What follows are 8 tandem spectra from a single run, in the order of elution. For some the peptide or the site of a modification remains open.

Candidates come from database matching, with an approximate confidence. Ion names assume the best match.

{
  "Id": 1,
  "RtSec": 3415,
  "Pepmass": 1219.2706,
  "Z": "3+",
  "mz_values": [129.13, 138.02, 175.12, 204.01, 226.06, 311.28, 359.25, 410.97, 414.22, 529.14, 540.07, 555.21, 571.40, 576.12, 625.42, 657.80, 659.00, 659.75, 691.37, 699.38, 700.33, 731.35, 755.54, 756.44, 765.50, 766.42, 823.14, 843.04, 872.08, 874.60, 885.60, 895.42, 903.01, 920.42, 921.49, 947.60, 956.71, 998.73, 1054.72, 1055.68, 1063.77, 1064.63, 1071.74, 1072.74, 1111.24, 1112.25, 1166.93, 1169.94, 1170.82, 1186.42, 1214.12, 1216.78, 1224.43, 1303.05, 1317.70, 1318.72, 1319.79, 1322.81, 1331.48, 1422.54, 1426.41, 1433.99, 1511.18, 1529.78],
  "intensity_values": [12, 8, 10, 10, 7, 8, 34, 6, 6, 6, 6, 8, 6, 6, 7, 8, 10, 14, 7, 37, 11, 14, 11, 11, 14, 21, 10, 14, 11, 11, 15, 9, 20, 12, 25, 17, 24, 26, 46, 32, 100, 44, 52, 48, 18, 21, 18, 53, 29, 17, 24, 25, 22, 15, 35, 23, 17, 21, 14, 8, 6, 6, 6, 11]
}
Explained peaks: 175.12 y1, 359.25 y3, 414.22 b3, 529.14 b4, 699.38 y6, 700.33 y6 isotope, 765.50 y14 2+, 921.49 b16 2+, 998.73 b18-H2O 2+, 1063.77 b19 2+, 1071.74 b9, 1169.94 b21 2+, 1317.70 y12, 1318.72 y12 isotope, 1422.54 b26 2+, 1529.78 y14
Peptide matches:
* KREDAITQQ(deam)NTIQNEAATLPDPGTSYLPQDPSR (0.25)
* KREDAITQ(deam)QNTIQNEAATLPDPGTSYLPQDPSR (0.20)
* KREDAITQQNTIQNEAATLPDPGTSYLPQDPSR via the M+1 peak (0.20)
* KREDAITQQN(deam)TIQNEAATLPDPGTSYLPQDPSR (0.15)
* something unlisted (0.20)

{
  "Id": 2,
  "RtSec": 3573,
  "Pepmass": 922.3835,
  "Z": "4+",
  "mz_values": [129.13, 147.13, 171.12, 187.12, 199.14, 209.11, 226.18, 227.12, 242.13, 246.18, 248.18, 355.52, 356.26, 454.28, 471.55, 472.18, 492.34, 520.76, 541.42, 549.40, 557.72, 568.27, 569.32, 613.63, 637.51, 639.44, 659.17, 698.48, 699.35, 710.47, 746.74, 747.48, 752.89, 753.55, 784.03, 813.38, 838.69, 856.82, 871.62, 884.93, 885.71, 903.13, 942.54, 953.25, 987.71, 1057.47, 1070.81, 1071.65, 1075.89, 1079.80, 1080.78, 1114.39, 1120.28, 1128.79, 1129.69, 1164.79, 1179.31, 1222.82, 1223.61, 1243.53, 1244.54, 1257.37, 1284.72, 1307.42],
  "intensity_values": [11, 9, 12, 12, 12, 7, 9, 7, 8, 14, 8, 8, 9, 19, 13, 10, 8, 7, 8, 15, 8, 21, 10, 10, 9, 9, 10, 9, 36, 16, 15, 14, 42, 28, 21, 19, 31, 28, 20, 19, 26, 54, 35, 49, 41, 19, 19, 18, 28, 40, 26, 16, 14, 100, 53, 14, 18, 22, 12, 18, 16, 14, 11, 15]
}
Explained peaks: 129.13 y1-H2O, 147.13 y1, 209.11 b2, 248.18 y2, 454.28 b4, 492.34 y4, 557.72 b10 2+, 568.27 b5, 569.32 b5 isotope, 639.44 y5, 699.35 b6, 710.47 y6, 752.89 y20 3+, 813.38 b7, 942.54 b8, 953.25 y17 2+, 987.71 y18-H3PO4 2+, 1057.47 b9, 1079.80 y20-H3PO4 2+ or y19 2+, 1114.39 b10, 1128.79 y20 2+, 1179.31 y21 2+, 1222.82 y22 2+, 1243.53 b11, 1244.54 b11 isotope
Peptide matches:
* HANMNMNEDGESTPSS(ph)PSEEHTATDNIAFMITK (0.75)
* HANMNMNEDGESTPS(ph)SPSEEHTATDNIAFMITK (0.05)
* HANMNMNEDGESTPSSPSEEHTAT(ph)DNIAFMITK (0.05)
* something unlisted (0.15)
These differ only in where the modification sits.

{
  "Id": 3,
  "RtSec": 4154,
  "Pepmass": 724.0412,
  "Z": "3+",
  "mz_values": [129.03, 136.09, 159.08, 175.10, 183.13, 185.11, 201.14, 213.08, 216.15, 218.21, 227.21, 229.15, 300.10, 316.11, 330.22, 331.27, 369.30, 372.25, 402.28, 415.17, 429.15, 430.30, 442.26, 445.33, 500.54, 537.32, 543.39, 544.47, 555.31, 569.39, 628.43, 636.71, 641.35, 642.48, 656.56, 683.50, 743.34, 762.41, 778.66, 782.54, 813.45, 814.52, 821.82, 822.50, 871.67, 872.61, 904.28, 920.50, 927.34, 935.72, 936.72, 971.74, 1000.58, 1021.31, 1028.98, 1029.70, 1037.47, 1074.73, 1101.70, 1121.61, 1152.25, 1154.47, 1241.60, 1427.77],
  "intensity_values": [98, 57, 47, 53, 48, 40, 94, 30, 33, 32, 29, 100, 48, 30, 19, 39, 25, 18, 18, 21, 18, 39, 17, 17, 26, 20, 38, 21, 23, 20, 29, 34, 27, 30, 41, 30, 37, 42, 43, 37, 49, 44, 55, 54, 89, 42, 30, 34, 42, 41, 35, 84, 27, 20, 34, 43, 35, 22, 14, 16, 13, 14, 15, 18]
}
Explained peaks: 129.03 y1-H2O, 159.08 W immonium, 201.14 a2, 218.21 y2, 229.15 b2, 300.10 b3, 331.27 y3, 372.25 b7 2+, 429.15 b4, 430.30 y4, 543.39 y5, 656.56 y6, 743.34 b7, 778.66 y14 2+, 821.82 y15 2+, 871.67 y16 2+, 920.50 b17 2+, 971.74 y18 2+, 1028.98 y19 2+, 1029.70 y10, 1241.60 y12, 1427.77 y13
Peptide matches:
* LDAEVSKWD(-h2o)DSGNDIIVLAK (0.35)
* LDAEVSKWDD(-h2o)SGNDIIVLAK (0.35)
* LDAEVSKWDDSGND(-h2o)IIVLAK (0.05)
* LDAEVSKWDDS(-h2o)GNDIIVLAK (0.05)
* something unlisted (0.20)
These differ only in where the modification sits.

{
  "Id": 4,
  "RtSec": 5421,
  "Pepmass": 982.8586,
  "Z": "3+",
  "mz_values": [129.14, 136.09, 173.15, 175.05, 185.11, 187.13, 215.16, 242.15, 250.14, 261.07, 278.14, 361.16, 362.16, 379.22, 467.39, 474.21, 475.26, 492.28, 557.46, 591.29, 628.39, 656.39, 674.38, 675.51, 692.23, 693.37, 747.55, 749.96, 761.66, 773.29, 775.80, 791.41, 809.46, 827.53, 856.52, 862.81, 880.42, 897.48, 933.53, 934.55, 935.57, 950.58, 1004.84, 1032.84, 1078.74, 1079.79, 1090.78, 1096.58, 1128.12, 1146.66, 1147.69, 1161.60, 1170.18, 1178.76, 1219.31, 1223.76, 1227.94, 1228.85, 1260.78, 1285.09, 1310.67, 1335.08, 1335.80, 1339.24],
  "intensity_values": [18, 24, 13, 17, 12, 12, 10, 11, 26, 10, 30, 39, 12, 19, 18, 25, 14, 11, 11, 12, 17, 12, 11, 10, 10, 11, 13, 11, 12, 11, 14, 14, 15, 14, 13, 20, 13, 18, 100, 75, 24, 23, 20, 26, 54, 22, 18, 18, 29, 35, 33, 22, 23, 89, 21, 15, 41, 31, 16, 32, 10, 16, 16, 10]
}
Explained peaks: 136.09 Y immonium, 175.05 y1, 250.14 a2, 261.07 b2-NH3, 278.14 b2, 361.16 b3-H2O, 362.16 b3-H2O isotope, 379.22 b3, 474.21 b4-H2O, 492.28 b4, 591.29 b5, 674.38 b6-H2O, 692.23 b6, 791.41 b7, 1078.74 y20 2+, 1090.78 y10, 1128.12 y21 2+, 1178.76 y22 2+, 1227.94 y23 2+, 1260.78 y12, 1285.09 y24 2+
Peptide matches:
* NYTLVTVFGNLHQAQLGGVPGTYQ(deam)LVR (0.25)
* NYTLVTVFGNLHQAQ(deam)LGGVPGTYQLVR (0.20)
* NYTLVTVFGNLHQ(deam)AQLGGVPGTYQLVR (0.20)
* NYTLVTVFGN(deam)LHQAQLGGVPGTYQLVR (0.15)
* something unlisted (0.20)
These differ only in where the modification sits.

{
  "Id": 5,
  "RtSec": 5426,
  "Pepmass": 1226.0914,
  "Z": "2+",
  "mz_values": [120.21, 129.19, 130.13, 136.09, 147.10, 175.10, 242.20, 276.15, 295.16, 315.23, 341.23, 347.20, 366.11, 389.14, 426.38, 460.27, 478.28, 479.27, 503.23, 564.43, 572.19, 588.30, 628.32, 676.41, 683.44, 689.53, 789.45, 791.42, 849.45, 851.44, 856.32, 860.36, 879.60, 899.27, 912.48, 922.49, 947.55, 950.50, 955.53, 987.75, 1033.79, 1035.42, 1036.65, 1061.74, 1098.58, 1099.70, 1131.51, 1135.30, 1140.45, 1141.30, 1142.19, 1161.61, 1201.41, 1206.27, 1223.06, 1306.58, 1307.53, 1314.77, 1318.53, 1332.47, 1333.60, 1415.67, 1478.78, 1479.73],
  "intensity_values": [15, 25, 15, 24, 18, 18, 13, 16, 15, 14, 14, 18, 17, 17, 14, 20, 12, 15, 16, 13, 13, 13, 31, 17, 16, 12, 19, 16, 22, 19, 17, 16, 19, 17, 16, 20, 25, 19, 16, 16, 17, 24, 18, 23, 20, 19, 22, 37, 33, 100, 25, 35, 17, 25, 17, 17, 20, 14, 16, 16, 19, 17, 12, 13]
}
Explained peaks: 120.21 F immonium, 129.19 y1-H2O, 147.10 y1, 295.16 b2, 366.11 b3, 460.27 y4-H2O, 478.28 y4, 479.27 b4, 564.43 a5, 849.45 b7, 1035.42 b8, 1098.58 y10, 1135.30 y20-H2O 2+, 1161.61 a10, 1318.53 y12, 1415.67 y13, 1478.78 b13-H2O, 1479.73 b13-NH3
Peptide matches:
* YMALIKEWPGYGSTLFDVECK via the M+1 peak (0.99)

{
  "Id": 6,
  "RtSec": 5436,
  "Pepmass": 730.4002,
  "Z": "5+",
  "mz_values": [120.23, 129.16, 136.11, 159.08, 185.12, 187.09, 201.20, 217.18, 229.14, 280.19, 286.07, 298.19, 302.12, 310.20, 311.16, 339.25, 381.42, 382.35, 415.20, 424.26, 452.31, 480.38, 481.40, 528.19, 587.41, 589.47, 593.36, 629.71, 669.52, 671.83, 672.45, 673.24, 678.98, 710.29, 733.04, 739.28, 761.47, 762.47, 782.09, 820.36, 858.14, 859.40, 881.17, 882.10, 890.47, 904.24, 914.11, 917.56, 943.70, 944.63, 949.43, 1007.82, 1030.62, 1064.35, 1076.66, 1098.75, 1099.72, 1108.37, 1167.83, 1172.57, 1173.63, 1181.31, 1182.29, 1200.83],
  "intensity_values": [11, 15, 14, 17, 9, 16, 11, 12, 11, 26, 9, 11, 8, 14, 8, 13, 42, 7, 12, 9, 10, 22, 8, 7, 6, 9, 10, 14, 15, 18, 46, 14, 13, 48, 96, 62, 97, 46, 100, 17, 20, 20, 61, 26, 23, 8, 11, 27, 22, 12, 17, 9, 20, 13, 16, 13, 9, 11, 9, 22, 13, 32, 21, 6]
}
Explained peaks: 120.23 F immonium, 129.16 y1-H2O, 136.11 Y immonium, 159.08 W immonium, 310.20 y2, 381.42 y7 2+, 480.38 y4, 481.40 y4 isotope, 593.36 y5, 669.52 b10 2+, 672.45 b17 3+, 733.04 y21 3+ or b19-H2O 3+, 761.47 y7, 762.47 y7 isotope, 820.36 b21 3+, 858.14 b22 3+, 890.47 y8, 943.70 b16 2+, 1007.82 b17 2+, 1064.35 b18 2+, 1076.66 y10, 1167.83 b31 3+, 1181.31 b20 2+, 1200.83 b9
Peptide matches:
* NRIFQWQNIHLAGGLHQLSFPLSVEPALGIYK via the M+1 peak (0.98)

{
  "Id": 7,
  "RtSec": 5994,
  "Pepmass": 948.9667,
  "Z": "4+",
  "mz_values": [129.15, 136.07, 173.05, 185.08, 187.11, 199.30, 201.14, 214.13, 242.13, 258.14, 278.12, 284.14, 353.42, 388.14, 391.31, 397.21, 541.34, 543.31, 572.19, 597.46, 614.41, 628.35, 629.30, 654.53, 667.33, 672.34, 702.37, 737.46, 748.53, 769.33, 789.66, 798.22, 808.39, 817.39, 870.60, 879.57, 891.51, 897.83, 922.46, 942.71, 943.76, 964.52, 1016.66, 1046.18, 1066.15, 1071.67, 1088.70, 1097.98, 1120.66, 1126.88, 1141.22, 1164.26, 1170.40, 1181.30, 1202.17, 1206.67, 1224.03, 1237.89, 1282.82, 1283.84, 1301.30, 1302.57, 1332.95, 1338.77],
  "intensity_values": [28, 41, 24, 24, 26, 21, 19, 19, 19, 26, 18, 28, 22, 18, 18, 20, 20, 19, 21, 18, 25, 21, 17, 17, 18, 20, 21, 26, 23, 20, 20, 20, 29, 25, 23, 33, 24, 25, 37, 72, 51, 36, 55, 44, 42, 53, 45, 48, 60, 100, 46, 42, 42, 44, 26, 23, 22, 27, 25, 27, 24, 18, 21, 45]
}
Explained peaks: 129.15 y1-H2O, 173.05 a2, 201.14 b2, 284.14 b3-H2O, 397.21 b4-H2O, 748.53 y6, 922.46 y8, 942.71 y16 2+, 1016.66 y27 3+, 1126.88 y30 3+, 1164.26 y31 3+, 1181.30 y20 2+, 1206.67 y10-NH3, 1237.89 y21 2+, 1338.77 y11 or y23 2+
Peptide matches:
* LSTIDESGSILSDISFDKTDESLDWDSSLVKNFK via the M+1 peak (0.90)

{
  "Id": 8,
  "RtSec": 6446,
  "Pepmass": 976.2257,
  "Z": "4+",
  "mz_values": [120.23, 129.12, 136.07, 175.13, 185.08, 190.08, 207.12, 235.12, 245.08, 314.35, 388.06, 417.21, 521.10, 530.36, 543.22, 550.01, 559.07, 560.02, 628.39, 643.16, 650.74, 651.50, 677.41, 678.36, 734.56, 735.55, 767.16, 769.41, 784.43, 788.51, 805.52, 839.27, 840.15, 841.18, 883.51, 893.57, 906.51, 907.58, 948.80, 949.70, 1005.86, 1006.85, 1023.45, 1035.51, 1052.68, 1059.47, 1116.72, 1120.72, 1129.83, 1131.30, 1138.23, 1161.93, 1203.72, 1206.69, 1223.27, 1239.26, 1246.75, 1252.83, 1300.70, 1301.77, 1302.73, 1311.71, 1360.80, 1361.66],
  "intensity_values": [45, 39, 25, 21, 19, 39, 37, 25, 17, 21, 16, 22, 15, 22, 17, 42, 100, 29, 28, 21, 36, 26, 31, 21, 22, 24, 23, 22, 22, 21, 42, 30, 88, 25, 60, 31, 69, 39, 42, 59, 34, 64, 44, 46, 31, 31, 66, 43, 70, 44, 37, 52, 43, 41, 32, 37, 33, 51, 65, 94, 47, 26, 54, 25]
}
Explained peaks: 120.23 F immonium, 136.07 Y immonium, 175.13 y1, 207.12 a2, 235.12 b2, 417.21 y3, 530.36 y4, 559.07 y9 2+, 677.41 y5, 734.56 b13 2+, 788.51 y6-NH3, 805.52 y6, 883.51 b8, 906.51 y7, 907.58 y7 isotope, 1116.72 y9, 1161.93 y19 2+, 1203.72 y10, 1300.70 y11, 1301.77 b22 2+
Peptide matches:
* FSCTDCEPM(ox)VID(-h2o)KLPFDKYELEPSPLTQFILER (0.10)
* FSCTD(-h2o)CEPM(ox)VIDKLPFDKYELEPSPLTQFILER (0.10)
* FSCTDCE(-h2o)PM(ox)VIDKLPFDKYELEPSPLTQFILER (0.05)
* FSCT(-h2o)DCEPM(ox)VIDKLPFDKYELEPSPLTQFILER (0.05)
* something unlisted (0.70)
These differ only in where the modification sits.

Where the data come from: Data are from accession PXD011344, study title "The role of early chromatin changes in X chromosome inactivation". The material is from Mus musculus. Recorded for this sample: strain: TX1072 female embryonic stem cell line or derived clone; material: embryonic stem cell nuclear extract; extract: anti-FLAG immunoprecipitation, on-bead digest. Digestion was done with trypsin. The measurements used Orbitrap Fusion as the mass spectrometer and HCD for fragmentation. The fragment scans are low resolution (about ±0.5 m/z).